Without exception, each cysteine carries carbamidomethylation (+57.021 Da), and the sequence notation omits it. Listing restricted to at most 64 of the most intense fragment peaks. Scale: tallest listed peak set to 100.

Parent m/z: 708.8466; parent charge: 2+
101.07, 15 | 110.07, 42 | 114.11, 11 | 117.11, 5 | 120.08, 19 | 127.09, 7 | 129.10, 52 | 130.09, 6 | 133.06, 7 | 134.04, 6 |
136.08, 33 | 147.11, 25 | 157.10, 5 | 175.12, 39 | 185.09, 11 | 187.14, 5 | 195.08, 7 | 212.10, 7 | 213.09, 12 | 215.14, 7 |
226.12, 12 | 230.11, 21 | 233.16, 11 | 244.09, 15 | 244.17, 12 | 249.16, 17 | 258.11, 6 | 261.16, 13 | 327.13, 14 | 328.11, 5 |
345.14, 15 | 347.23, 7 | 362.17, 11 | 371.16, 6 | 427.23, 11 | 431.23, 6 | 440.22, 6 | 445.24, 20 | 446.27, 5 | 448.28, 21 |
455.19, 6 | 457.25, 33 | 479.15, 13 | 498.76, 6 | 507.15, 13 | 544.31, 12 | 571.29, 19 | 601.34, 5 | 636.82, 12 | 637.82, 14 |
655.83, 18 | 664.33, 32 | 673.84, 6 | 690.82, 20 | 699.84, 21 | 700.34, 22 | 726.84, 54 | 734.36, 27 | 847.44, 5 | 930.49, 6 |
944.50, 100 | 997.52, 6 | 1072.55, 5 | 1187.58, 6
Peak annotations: 175.12 [y1 +R], 457.25 [y4 +PGQ], 571.29 [y5 +N], 734.36 [y6 +Y], 847.44 [y7 +I], 944.50 [y8 +P], 1072.55 [y9 +Q], 1187.58 [y10 +D], 230.11 [b2 +QT], 345.14 [b3 +D], 440.22 [y4-NH3], 212.10 [b2-H2O], 213.09 [b2-NH3], 327.13 [b3-H2O], 328.11 [b3-NH3], 455.19 [b4-H2O], 101.07 [a1], 699.84 [precursor-H2O++], 700.34 [precursor-NH3++], 226.12 [int(QP)], 244.09 [int(DQ)], 136.08 [Imm-Y]
Candidates: {"QTDQPIYNPGQR": 0.99}
Molecular formula: C60H93N19O21; Precursor mass error: -0.5 ppm; Intensity explained: 43%; Neutral mass: 1415.679 Da; Residues the ladder does not order: Q1-T2, P9-Q11

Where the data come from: The biological material was derived from Homo sapiens. Conditions of this sample: material: kidney tissue; method: LC-MS/MS, Q Exactive HF. Spectra were acquired by HCD fragmentation.